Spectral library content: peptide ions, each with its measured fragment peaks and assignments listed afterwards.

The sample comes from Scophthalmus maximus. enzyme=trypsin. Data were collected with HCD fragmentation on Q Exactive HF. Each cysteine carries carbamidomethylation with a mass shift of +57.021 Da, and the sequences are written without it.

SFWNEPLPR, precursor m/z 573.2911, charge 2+
120.081, 23 "imm(F)"; 130.065, 5; 132.081, 3; 159.092, 94 "imm(W)"; 162.091, 5
170.060, 4; 175.087, 3; 175.119, 6 "y1"; 187.087, 5; 207.113, 98 "a2"
235.108, 18 "b2"; 244.092, 3 "NE internal"; 255.145, 8 "y2-NH3"; 272.172, 24 "y2"; 284.102, 13
301.130, 12 "WN internal"; 350.136, 3; 385.258, 3 "y3"; 413.147, 6; 421.187, 7 "b3"
430.171, 9 "WNE internal"; 435.239, 3; 439.215, 10; 447.727, 19 "y7-NH3 2+"; 456.242, 5 "y7 2+"
482.308, 100 "y4"; 490.209, 4; 535.230, 4 "b4"; 564.778, 8 "prec-NH3 2+"; 593.339, 6 "y5-H2O"
611.350, 33 "y5"; 664.272, 6 "b5"; 697.325, 9; 708.367, 9 "y6-NH3"; 725.393, 84 "y6"
736.364, 3; 790.425, 3; 796.396, 3; 894.445, 10 "y7-NH3"; 911.473, 88 "y7"
Match confidence: 99%